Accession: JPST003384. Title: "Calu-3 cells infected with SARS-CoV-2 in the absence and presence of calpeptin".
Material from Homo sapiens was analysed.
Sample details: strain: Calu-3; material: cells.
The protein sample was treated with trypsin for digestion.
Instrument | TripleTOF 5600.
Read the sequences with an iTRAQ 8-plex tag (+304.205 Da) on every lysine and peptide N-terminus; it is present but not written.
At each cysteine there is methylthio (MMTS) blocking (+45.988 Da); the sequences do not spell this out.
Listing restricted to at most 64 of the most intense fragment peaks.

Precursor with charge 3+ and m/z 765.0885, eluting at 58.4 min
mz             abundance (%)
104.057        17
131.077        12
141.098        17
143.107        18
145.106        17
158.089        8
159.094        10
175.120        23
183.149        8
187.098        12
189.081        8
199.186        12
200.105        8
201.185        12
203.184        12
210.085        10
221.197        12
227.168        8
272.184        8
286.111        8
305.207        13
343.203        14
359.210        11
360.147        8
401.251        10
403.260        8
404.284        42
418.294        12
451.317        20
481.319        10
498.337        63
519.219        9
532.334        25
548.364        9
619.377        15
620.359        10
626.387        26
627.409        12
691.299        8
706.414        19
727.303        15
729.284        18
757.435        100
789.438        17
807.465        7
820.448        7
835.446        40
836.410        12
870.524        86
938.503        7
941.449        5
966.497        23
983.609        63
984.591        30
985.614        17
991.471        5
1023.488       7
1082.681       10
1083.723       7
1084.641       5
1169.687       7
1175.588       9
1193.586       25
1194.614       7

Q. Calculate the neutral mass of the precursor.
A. M = (m/z − 1.00728) × 3 = 2292.244 Da.

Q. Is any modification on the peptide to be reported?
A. No reportable modification.

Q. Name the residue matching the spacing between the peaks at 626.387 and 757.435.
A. A gap of 131.048 fits methionine (M), residue mass 131.040.

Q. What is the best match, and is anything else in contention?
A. VQSSEMGTSVLIMQPILR
Estimated confidence: almost certain, 99%

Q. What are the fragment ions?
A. 175.12 -> y1 | 404.28 -> b1 | 481.32 -> y4-17 | 498.34 -> y4 | 532.33 -> b2 | 619.38 -> b3 | 626.39 -> y5 | 706.41 -> b4 | 757.44 -> y6 | 835.45 -> b5 | 870.52 -> y7 | 966.50 -> b6 | 983.61 -> y8 | 1023.49 -> b7 | 1082.68 -> y9 | 1169.69 -> y10 | 1193.59 -> b9-18